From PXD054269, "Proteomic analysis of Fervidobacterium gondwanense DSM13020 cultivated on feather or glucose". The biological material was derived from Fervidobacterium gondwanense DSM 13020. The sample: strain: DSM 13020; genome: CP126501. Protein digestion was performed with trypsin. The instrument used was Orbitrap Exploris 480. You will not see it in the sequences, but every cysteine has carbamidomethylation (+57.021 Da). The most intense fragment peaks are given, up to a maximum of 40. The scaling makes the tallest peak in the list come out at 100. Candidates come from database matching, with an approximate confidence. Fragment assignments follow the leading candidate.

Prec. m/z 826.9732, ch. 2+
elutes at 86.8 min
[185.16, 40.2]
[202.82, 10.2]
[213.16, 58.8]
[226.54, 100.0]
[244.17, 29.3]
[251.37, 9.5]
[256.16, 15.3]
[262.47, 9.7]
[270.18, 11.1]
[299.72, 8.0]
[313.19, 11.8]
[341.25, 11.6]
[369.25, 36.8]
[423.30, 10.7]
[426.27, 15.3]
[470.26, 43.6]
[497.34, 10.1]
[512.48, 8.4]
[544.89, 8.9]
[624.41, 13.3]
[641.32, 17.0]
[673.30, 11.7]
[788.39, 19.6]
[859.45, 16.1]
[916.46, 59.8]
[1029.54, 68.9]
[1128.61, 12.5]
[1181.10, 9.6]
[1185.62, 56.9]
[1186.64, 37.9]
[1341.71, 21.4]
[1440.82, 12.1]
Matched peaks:
m/z 185.16: a2
m/z 213.16: b2
m/z 244.17: y2
m/z 256.16: internal VVG
m/z 270.18: internal GVL
m/z 313.19: internal VGVG
m/z 341.25: a4
m/z 369.25: b4
m/z 470.26: y4
m/z 624.41: b7
m/z 641.32: y6
m/z 788.39: y7
m/z 859.45: y8
m/z 916.46: y9
m/z 1029.54: y10
m/z 1128.61: y11
m/z 1185.62: y12
m/z 1341.71: y14
Sequences that fit:
- LVVGVGVLGAFGNPEPK: almost certain, 99%
Mods: none
Monoisotopic mass: 1651.9297 Da
Matched intensity: 67%
Protein: Beta-glucosidase (SAMN02745226_00449, A0A1M7S474)
Protein positions: 18-34
Precursor neutral mass: 1651.932 Da
Order not fixed by the main ion series: L1-V2, G12-N13, P14-E15, P16-K17